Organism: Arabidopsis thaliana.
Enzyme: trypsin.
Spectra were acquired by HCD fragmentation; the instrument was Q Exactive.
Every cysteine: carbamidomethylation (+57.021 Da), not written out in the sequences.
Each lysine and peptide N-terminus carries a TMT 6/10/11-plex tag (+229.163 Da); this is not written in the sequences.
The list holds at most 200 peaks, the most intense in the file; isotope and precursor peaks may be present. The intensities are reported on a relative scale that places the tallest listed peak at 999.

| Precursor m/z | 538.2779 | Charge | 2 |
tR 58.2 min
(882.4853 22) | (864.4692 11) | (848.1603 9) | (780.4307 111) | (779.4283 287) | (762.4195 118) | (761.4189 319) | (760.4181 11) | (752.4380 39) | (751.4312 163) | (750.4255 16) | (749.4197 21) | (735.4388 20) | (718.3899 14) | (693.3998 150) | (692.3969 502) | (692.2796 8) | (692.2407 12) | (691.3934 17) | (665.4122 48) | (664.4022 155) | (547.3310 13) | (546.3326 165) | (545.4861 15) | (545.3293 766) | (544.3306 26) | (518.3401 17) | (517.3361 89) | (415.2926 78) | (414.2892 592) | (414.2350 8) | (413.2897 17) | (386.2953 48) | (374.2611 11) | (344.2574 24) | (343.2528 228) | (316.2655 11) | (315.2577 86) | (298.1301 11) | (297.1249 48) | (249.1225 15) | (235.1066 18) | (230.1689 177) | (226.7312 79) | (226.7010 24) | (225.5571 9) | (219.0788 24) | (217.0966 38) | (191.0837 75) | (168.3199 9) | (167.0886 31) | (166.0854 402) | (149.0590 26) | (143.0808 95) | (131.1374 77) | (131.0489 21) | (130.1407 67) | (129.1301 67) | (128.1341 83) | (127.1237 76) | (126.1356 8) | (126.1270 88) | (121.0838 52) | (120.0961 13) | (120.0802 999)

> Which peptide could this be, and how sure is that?
LAMFSMF
Chance of being right: 0.99

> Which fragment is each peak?
120.0802	immonium F
545.3293	b3
414.2892	b2
692.3969	b4
166.0854	y1
761.4189	b5-H2O
779.4283	b5
343.2528	b1
230.1689	intact tag
546.3326	b3 13C
751.4312	a5
664.4022	a4
693.3998	b4 13C
762.4195	b5-H2O 13C
780.4307	b5 13C
517.3361	a3
126.1270	reporter
315.2577	a1
128.1341	reporter
415.2926	b2 13C
131.1374	reporter
127.1237	reporter
191.0837	int. SM-CO
130.1407	reporter
129.1301	reporter
121.0838	immonium F 13C
297.1249	y2
386.2953	a2
665.4122	a4 13C
752.4380	a5 13C
217.0966	int. FS-H2O
167.0886	y1 13C
344.2574	b1 13C
219.0788	int. SM
235.1066	int. FS
518.3401	a3 13C
547.3310	b3 13C2
316.2655	a1 13C
298.1301	y2 13C
126.1356	reporter